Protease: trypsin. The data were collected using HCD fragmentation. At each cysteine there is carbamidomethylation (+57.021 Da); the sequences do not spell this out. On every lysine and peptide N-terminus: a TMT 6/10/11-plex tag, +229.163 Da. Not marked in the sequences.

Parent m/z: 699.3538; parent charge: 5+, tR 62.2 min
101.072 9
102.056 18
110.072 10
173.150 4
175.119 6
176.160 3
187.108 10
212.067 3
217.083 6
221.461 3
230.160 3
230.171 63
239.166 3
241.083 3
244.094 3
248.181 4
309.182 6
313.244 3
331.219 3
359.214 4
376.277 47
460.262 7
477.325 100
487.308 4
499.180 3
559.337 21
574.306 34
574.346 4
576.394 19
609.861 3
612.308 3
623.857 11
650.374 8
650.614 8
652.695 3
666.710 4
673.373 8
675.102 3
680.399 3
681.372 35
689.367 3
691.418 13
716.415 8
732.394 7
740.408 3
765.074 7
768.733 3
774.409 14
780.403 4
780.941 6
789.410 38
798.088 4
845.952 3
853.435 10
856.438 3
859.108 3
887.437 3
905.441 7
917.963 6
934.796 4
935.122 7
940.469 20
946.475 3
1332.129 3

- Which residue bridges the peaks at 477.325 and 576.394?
  The difference is 99.069, which corresponds to valine (V), residue mass 99.068.

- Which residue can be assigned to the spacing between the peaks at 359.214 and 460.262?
  The gap amounts to 101.048; the matching residue is threonine (T) at residue mass 101.048.

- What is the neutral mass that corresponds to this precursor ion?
  In daltons, 3491.733, from (m/z − 1.00728) × 5.

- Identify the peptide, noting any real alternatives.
  * ETNVSKEDTDQEEKAS[+79.9663]NEDVTK [99%]

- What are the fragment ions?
  101.072 is imm(Q), 102.056 is imm(E), 187.108 is internal VS, 217.083 is internal DT, 230.160 is y2-H2O++, 230.171 is whole tag, 239.166 is y2++, 244.094 is internal DQ, 331.219 is a1+, 359.214 is b1+, 376.277 is y1+, 460.262 is b2+, 477.325 is y2+, 487.308 is internal KE, 559.337 is b6++, 574.306 is b3+, 574.346 is internal SKE, 576.394 is y3+, 623.857 is b7++, 673.373 is b4+, 681.372 is b8++, 689.367 is internal SKED, 691.418 is y4+, 716.415 is y9-H3PO4++, 774.409 is b14+++, 780.403 is b10-H2O++, 780.941 is y10-H3PO4++, 789.410 is b10++, 798.088 is b15+++, 853.435 is b11++, 917.963 is b12++

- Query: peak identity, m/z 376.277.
  Identity of m/z 376.277: y1+ - the last residue (K), charge 1+.

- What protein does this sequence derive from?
  PC4 and SFRS1-interacting protein (Psip1, Q99JF8), residues 114 to 135.

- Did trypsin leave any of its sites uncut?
  Missed cleavage count: 2; located after K6 and K14.